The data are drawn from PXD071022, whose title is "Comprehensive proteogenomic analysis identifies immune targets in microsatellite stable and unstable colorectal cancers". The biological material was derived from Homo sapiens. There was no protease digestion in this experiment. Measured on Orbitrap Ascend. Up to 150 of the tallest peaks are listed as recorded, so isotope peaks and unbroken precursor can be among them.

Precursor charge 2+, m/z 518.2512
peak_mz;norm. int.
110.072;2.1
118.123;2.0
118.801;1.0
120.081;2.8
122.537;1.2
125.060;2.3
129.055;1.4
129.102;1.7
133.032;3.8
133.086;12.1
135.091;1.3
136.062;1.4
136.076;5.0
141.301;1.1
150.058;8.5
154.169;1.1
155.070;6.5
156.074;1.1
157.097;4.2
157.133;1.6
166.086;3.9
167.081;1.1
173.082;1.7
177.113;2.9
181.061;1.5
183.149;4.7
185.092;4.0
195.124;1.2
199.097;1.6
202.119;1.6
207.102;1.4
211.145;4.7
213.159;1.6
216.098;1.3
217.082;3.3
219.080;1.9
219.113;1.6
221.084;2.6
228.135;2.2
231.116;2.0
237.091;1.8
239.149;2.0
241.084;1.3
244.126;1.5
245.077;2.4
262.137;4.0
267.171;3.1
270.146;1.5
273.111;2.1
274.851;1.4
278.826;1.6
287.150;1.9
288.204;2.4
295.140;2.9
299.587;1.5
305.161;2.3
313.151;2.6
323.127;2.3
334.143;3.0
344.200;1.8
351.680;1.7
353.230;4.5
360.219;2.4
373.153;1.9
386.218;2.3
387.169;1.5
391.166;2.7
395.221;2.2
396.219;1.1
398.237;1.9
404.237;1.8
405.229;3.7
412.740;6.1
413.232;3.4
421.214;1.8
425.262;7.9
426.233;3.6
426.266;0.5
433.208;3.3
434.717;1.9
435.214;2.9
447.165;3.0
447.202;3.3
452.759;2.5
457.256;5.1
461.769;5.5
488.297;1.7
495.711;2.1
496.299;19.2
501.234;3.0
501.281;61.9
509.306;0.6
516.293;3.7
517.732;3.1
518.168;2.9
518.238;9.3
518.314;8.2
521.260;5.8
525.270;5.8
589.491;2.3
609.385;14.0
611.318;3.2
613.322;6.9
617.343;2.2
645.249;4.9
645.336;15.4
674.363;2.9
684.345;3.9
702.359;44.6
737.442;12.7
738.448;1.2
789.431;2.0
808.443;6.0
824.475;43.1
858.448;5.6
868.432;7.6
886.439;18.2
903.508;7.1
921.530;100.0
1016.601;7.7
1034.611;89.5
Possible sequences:
1. RPVYEGPSM (high)
Mods: none
Calculated mass: 1034.4855 Da
Error: +2.2 ppm
Bond coverage: 6 of 8
Protein: YLP motif-containing protein 1 (YLPM1, P49750)
Location: 1772-1780
Measured neutral mass: 1034.488 Da
Stretches of unproven order: R1-V3
Peaks accounted for: 136.08: imm(Y); 150.06: y1; 219.08: y2-H2O; 237.09: y2; 334.14: y3; 351.68: b6^2; 353.23: b3; 373.15: y4-H2O; 391.17: y4; 434.72: b8-H2O^2; 435.21: b8-NH3^2; 488.30: a4; 516.29: b4; 617.34: a5; 645.34: b5; 674.36: a6; 684.35: b6-H2O; 702.36: b6; 858.45: a8; 868.43: b8-H2O; 886.44: b8